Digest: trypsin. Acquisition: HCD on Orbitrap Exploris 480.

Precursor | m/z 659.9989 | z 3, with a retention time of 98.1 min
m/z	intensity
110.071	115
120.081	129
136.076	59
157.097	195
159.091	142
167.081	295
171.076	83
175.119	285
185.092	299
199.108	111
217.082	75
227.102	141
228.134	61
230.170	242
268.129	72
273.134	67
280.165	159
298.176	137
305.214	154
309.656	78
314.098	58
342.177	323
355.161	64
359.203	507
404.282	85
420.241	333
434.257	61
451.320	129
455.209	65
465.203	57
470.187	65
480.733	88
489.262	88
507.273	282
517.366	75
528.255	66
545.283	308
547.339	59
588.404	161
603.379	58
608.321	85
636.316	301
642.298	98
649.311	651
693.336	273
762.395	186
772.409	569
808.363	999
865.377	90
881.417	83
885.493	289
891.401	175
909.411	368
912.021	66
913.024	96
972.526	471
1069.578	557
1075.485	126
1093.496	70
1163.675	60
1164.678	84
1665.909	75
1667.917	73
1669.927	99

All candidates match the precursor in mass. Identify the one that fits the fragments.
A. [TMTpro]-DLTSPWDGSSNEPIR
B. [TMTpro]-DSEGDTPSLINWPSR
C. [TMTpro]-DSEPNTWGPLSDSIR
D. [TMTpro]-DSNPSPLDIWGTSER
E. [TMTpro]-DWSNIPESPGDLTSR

The answer is B.

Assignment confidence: 0.99
Ion assignments: internal PS-CO (157.097) | imm(W) (159.091) | internal PS-H2O (167.081) | y1 (175.119) | internal PS (185.092) | internal TP (199.108) | internal SE (217.082) | internal IN (228.134) | internal PSL-H2O (280.165) | internal PSL (298.176) | whole tag (305.214) | y3-NH3 (342.177) | y3 (359.203) | b1 (420.241) | b2-H2O (489.262) | b2 (507.273) | y4-NH3 (528.255) | y4 (545.283) | a3 (608.321) | b3 (636.316) | y5-NH3 (642.298) | b4 (693.336) | y6 (772.409) | b5 (808.363) | a6 (881.417) | y7 (885.493) | b6-H2O (891.401) | b6 (909.411) | y8 (972.526) | y9 (1069.578) | b8-H2O (1075.485) | b8 (1093.496)